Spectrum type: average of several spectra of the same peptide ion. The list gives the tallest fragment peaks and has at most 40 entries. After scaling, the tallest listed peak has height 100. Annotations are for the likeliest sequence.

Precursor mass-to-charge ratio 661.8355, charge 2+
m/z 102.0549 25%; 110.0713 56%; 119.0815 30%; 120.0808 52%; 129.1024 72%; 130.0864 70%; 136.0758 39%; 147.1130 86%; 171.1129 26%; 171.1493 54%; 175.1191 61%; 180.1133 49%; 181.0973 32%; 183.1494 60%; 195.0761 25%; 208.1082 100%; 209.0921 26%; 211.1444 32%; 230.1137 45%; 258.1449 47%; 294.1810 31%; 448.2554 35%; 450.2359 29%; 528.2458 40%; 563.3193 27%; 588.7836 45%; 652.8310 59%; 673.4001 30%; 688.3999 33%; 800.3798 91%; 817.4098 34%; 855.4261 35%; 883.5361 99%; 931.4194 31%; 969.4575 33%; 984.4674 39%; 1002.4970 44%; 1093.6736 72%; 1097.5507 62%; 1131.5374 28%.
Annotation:
mz,ion
147.1130,y1 +K
855.4261,y7
984.4674,y8 +E
1097.5507,y9 +L
817.4098,b7
129.1024,y1-H2O
130.0864,y1-NH3
258.1449,y2-H2O
208.1082,b2-H2O
209.0921,b2-NH3
450.2359,b4-H2O
563.3193,b5-H2O
800.3798,b7-NH3
931.4194,b8-NH3
652.8310,precursor-H2O 2+
183.1494,internal PL-CO
211.1444,internal PL
102.0549,immonium E
Suggested sequence: QPLELVDMVEK with a sodium ion in place of a proton (+21.982 Da); the site is not settled 0.99
Organism: Escherichia coli

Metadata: Organism of origin: Escherichia coli. Which fragmentation method? HCD.